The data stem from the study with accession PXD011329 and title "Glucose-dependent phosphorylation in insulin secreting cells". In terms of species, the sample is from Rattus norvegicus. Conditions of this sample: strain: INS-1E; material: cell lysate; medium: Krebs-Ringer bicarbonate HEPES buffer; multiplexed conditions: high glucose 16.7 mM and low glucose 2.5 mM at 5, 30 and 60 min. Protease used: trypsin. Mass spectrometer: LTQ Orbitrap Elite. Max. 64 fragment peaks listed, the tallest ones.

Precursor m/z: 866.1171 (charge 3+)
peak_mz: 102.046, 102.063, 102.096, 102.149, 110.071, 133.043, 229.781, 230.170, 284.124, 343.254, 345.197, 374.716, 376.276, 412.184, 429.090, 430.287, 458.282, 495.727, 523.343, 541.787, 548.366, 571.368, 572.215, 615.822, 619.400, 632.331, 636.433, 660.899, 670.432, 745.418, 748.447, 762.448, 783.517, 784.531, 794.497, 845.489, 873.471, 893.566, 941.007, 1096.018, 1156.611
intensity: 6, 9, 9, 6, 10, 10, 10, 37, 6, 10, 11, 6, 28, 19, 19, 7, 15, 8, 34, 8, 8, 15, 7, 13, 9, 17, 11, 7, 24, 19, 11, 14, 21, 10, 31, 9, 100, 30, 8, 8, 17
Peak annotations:
imm C(cam): 133.043
cleaved tag: 230.170
int. PGE: 284.124
b1: 343.254
y1: 376.276
int. QPGE: 412.184
y2: 523.343
int. PGEQC(cam): 572.215
y3-NH3: 619.400
b3: 632.331
y3: 636.433
b4: 745.418
y5: 794.497
b5: 873.471
y6: 893.566
Candidate: (tmt)-LC(cam)ELQPGEQC(cam)C(cam)VVGTLFK(tmt) [firm, 99%]
Precursor mass error: +1.1 ppm
Explained intensity: 56%
Bonds covered: 9 of 17
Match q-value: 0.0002
From protein: DNA polymerase delta subunit 2 (Pold2, Q6AXY4)
Species: Rattus norvegicus
Residues whose order the peaks leave open: C2-E3, P6-V12, G14-T15